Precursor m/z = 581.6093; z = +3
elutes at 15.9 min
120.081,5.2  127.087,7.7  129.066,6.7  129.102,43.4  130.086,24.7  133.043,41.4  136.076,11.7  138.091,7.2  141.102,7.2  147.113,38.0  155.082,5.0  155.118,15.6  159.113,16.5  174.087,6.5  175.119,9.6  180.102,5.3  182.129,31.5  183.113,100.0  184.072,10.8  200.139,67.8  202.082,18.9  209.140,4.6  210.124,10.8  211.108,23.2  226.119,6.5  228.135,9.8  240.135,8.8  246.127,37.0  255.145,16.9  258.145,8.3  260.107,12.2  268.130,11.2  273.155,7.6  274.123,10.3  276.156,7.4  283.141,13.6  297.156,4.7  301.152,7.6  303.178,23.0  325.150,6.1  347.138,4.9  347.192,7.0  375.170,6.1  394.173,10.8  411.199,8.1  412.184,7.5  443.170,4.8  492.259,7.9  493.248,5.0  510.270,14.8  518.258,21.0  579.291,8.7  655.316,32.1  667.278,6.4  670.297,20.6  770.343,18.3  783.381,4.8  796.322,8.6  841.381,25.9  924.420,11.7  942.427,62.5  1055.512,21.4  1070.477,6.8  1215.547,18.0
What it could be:
- QVGGSVC(+57.02)ITADHGNAEK, probability 0.99
Mods: carbamidomethylation on C7
Molecular formula: C70H115N23O27S
Error: +0.4 ppm
Matched intensity: 64%
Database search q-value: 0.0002
Measured neutral mass: 1741.806 Da
Stretches of unproven order: Q1-V2, G3-V6, G13-N14
Peaks accounted for: y1 +K at 147.113 | y2 +E at 276.156 | y3 +A at 347.192 | y5 +GN at 518.258 | y6 +H at 655.316 | y7 +D at 770.343 | y8 +A at 841.381 | y9 +T at 942.427 | y10 +I at 1055.512 | y11 +C(+57.02) at 1215.547 | b2 +QV at 228.135 | y1-H2O at 129.102 | y1-NH3 at 130.086 | y2-H2O at 258.145 | y9-H2O at 924.420 | b2-H2O at 210.124 | b2-NH3 at 211.108 | b3-NH3 at 268.130 | b4-NH3 at 325.150 | b5-H2O at 411.199 | b5-NH3 at 412.184 | b6-H2O at 510.270 | b7-H2O at 670.297 | b8-H2O at 783.381 | a2 at 200.139 | int(GGS-H2O) at 184.072 | int(GGS) at 202.082 | int(C(+57.02)I-CO) at 246.127 | int(VC(+57.02)) at 260.107 | int(C(+57.02)I) at 274.123 | int(VGGS) at 301.152 | int(SVC(+57.02)) at 347.138 | int(C(+57.02)IT) at 375.170 | imm C(cam) at 133.043

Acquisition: Protease for the digest: trypsin. MS2 spectra: HCD, acquired on Q Exactive HF.